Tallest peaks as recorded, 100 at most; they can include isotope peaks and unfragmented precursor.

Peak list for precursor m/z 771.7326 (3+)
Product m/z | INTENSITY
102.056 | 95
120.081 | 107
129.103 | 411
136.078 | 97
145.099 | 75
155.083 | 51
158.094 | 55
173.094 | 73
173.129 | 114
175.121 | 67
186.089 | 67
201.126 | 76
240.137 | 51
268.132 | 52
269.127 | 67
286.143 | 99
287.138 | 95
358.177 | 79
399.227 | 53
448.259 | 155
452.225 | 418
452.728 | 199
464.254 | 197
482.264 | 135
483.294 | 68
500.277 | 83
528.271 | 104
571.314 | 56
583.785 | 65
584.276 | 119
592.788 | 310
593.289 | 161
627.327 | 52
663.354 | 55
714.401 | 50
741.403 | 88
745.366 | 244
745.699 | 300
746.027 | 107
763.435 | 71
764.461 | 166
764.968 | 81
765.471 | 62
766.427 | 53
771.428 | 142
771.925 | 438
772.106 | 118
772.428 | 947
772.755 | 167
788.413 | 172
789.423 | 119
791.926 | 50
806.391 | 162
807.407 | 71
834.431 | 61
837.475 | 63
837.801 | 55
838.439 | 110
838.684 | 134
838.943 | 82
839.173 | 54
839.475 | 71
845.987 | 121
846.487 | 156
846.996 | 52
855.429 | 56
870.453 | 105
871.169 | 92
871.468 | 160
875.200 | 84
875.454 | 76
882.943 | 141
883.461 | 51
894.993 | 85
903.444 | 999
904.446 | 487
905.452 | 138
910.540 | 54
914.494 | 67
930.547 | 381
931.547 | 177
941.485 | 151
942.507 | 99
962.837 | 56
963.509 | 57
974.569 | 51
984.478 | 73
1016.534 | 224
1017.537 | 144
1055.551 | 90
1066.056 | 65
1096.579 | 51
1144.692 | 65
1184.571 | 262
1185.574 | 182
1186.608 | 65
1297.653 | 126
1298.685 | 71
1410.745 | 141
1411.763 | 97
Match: TVNNRGVEANEILPPNMPGYK (99%)
Modified residues: none
Molecular formula: C100H161N29O32S
Calculated mass: 2312.1583 Da
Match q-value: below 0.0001
Species: Acididesulfobacillus acetoxydans
Neutral mass: 2312.176 Da
Ion assignments: 903.444 y8, 904.446 y8 iso1, 452.225 y8(2+), 129.103 y1-18, 592.788 b11(2+), 1184.571 b11, 1016.534 y9, 452.728 y8(2+) iso1, 464.254 y4, 1185.574 b11 iso1, 806.391 y7, 593.289 b11(2+) iso1, 941.485 b9, 1017.537 y9 iso1, 1410.745 b13, 905.452 y8 iso2, 1297.653 b12, 584.276 b11-17(2+), 173.129 a2, 870.453 b8, 528.271 b10(2+), 286.143 internal-GVE, 136.078 immonium Y, 102.056 immonium E, 741.403 b7, 201.126 b2, 583.785 b11-18(2+), 268.132 internal-GVE-18

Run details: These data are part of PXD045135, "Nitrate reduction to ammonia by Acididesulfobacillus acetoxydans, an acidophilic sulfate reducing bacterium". Taxonomy: Acididesulfobacillus acetoxydans. Experimental condition: strain: DSM 29876; material: cells; medium: anoxic basal medium with glycerol and yeast extract; time: mid-exponential phase; treatment: sulfate as electron acceptor (20 mM sulfate). Digestion protease: trypsin. Precursors were fragmented using HCD; instrument: Orbitrap Exploris 480.